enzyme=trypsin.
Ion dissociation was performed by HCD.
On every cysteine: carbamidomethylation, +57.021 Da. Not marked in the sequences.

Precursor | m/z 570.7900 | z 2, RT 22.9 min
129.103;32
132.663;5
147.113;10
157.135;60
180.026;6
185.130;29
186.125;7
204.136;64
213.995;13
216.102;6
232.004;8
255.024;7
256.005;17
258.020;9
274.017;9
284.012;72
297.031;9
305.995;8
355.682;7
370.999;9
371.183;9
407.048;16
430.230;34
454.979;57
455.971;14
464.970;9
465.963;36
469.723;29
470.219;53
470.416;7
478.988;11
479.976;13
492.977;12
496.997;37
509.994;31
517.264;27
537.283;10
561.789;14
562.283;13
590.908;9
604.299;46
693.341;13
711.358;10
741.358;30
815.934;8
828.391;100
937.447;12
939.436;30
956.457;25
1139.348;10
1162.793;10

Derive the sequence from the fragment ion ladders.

For precursor m/z 570.7900 and charge 2+: neutral mass 1139.565 Da.

The y ladder begins at 19.018 (water plus a proton) and is read from the C-terminus:
y1 147.113: +128.095 = K
y2 204.136: +57.023 = G
y4 430.230: +226.094 = possibly E + P
y5 517.264: +87.034 = S
y6 604.299: +87.035 = S
y7 741.358: +137.059 = H
y8 828.391: +87.033 = S
y9 956.457: +128.066 = Q
From the final y ion to the whole peptide (MH+): 184.12 = possibly A + L/I

b series, read from the N-terminus, starting from a proton (1.007):
b2 185.130: +184.123 = possibly A + L/I
b? 537.283: +352.153 = an unresolved gap
b? 937.447: +400.164 = an unresolved gap
Delta mass, final b ion to full peptide (MH+ minus water): 185.12 = possibly G + K

From these steps alone: <gap 184.123>QSHSS<gap 226.094>GK.

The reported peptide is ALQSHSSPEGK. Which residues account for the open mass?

Gap 184.123 -> AL (184.121)
Gap 226.094 -> PE (226.095)
The peptide's calculated mass is 1139.557 Da.

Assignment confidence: 99%
Ions assigned: 828.391 is y8, 204.136 is y2, 157.135 is a2, 470.219 is y9-NH3++, 604.299 is y6, 430.230 is y4, 129.103 is y1-H2O, 741.358 is y7, 469.723 is y9-H2O++, 185.130 is b2, 517.264 is y5, 956.457 is y9, 561.789 is precursor-H2O++, 693.341 is b7-H2O, 562.283 is precursor-NH3++, 937.447 is b9, 537.283 is b5, 147.113 is y1, 371.183 is y7++, 186.125 is y2-H2O, 216.102 is QS internal